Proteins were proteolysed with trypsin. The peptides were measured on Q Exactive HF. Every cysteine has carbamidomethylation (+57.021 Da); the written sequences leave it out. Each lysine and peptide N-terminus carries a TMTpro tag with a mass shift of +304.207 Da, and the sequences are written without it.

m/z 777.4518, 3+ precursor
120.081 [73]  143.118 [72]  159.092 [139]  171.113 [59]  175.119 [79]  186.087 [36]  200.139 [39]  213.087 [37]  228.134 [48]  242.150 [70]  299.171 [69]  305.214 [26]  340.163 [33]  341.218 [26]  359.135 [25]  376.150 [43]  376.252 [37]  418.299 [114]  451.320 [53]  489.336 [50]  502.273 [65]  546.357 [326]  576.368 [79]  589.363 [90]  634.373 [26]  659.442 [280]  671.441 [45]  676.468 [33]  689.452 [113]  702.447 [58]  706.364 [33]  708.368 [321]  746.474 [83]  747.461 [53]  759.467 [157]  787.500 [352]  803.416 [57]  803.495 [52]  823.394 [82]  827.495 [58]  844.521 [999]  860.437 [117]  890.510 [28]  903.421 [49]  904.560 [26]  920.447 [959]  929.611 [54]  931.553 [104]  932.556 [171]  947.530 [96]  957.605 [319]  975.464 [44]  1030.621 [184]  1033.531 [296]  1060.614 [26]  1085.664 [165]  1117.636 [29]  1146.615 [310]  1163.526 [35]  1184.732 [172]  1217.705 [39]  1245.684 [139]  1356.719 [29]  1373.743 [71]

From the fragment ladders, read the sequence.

The precursor at m/z 777.4518, charge 3+, has a neutral mass of 2329.334 Da.

y fragments, read from the C-terminus, starting with one water and one proton (19.018):
y1 175.119: +156.101 = R
y? 708.368: +533.249 = a stretch of undetermined residues
y? 823.394: +115.026 = D
y? 920.447: +97.053 = P
y? 1033.531: +113.084 = L/I
y? 1146.615: +113.084 = L/I
y? 1245.684: +99.069 = V
y? 1373.743: +128.059 = Q
Subtracting the last y ion from MH+: 956.60 = a stretch of undetermined residues

From a start of one proton (1.007), the b ions read from the N-terminal end:
b1 418.299: +417.292 = L/I with the terminal +304.21
b2 546.357: +128.058 = Q
b3 659.442: +113.085 = L/I
b4 787.500: +128.058 = Q
b5 844.521: +57.021 = G
b6 957.605: +113.084 = L/I
b7 1085.664: +128.059 = Q
b8 1184.732: +99.068 = V

Sequence with mass gaps: LQLQGLQVLLPD<gap 533.249>R. I and L are not distinguished.

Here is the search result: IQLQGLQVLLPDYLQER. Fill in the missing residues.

- YLQE: calculated 533.249, observed 533.249
Its calculated mass is 2329.333 Da, and the precursor gives 2329.334.

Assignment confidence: near certain
Interpreted peaks:
* 143.118 = internal GL-CO
* 171.113 = internal GL
* 175.119 = y1
* 186.087 = internal QG
* 200.139 = internal QV-CO
* 213.087 = internal PD
* 228.134 = internal QV
* 242.150 = internal QL
* 299.171 = internal LQG
* 305.214 = intact tag
* 341.218 = internal LQV
* 376.150 = internal PDY
* 418.299 = b1
* 546.357 = b2
* 659.442 = b3
* 708.368 = y5
* 787.500 = b4
* 823.394 = y6
* 827.495 = b5-NH3
* 844.521 = b5
* 903.421 = y7-NH3
* 920.447 = y7
* 929.611 = a6
* 957.605 = b6
* 1033.531 = y8
* 1085.664 = b7
* 1146.615 = y9
* 1184.732 = b8
* 1245.684 = y10
* 1356.719 = y11-NH3
* 1373.743 = y11